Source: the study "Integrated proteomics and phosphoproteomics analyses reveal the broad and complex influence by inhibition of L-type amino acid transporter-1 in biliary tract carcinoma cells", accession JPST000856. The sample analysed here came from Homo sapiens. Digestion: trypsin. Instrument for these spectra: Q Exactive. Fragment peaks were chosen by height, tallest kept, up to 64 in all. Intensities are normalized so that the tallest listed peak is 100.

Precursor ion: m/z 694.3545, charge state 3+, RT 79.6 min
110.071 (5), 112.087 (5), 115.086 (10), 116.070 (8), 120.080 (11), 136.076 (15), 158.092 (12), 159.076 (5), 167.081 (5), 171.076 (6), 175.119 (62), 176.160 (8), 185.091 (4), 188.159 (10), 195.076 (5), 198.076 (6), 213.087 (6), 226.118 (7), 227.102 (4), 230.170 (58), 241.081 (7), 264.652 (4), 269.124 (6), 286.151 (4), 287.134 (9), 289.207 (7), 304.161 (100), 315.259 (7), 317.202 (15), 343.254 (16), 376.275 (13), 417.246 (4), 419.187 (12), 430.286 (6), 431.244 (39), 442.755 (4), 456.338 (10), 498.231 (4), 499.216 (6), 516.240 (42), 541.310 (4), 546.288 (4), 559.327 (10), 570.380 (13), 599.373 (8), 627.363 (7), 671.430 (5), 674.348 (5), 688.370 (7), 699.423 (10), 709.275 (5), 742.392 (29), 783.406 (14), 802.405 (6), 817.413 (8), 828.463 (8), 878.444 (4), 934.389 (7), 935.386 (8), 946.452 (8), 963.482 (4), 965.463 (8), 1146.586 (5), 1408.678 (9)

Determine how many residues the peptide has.
Its length is 13 residues.

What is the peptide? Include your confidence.
  [TMT6plex]-SLEEEEK[TMT6plex]FDPN[Deamidated]ER: 99%

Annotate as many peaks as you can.
- imm R-NH3, 112.087
- imm F, 120.080
- y1-NH3, 158.092
- y1, 175.119
- DP-CO internal, 185.091
- DP internal, 213.087
- whole tag, 230.170
- y2-H2O, 286.151
- y2-NH3, 287.134
- a1, 289.207
- y2, 304.161
- b1, 317.202
- y3, 419.187
- b2, 430.286
- y4-H2O, 498.231
- y4-NH3, 499.216
- y4, 516.240
- b3, 559.327
- b4, 688.370
- b9++, 783.406
- b5, 817.413
- b6, 946.452